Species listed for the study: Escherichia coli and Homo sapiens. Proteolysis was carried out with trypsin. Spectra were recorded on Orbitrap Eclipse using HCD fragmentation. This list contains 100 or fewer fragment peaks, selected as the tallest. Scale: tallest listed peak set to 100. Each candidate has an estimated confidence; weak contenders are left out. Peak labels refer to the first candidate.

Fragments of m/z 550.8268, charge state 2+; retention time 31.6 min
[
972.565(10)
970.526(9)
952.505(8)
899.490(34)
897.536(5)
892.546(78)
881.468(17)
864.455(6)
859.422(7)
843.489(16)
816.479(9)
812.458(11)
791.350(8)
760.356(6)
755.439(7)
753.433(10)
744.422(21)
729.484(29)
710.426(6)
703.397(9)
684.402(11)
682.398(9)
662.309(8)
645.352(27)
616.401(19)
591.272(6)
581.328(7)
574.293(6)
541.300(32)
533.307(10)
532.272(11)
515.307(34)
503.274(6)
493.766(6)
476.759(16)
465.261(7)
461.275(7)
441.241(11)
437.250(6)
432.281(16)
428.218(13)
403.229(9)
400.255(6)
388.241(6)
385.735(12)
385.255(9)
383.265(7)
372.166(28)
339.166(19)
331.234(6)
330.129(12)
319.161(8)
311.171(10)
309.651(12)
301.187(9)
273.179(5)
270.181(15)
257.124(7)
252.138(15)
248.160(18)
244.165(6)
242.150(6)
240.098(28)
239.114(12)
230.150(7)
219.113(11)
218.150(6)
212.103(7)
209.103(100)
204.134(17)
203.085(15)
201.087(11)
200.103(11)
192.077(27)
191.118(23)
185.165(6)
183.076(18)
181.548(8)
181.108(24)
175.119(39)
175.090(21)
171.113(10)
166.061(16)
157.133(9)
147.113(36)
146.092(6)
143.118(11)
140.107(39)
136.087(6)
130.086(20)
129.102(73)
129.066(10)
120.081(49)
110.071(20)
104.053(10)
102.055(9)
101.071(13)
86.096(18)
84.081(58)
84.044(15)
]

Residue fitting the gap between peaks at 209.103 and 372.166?
Subtraction gives 163.063, which matches the residue mass of tyrosine (Y) (163.063).

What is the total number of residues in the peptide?
The peptide has 8 residues.

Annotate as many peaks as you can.
147.11 -> y1; 248.16 -> y2; 432.28 -> y3; 616.40 -> y4; 729.48 -> y5; 892.55 -> y6; 515.31 -> y7^2; 209.10 -> b2; 372.17 -> b3; 129.10 -> y1-H2O; 130.09 -> y1-NH3; 230.15 -> y2-H2O; 181.11 -> a2; 461.28 -> internal YLK(+56.03); 84.08 -> imm(K-NH3); 86.10 -> imm(L/I); 110.07 -> imm(H)

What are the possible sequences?
AHYLK(+56.03)K(+56.03)TK, fairly high

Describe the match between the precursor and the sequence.
+0.1 ppm, based on a calculated m/z of 550.8268.

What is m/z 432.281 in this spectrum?
m/z 432.281 is assigned as y3, that is, the last 3 residues (KTK), charge 1+.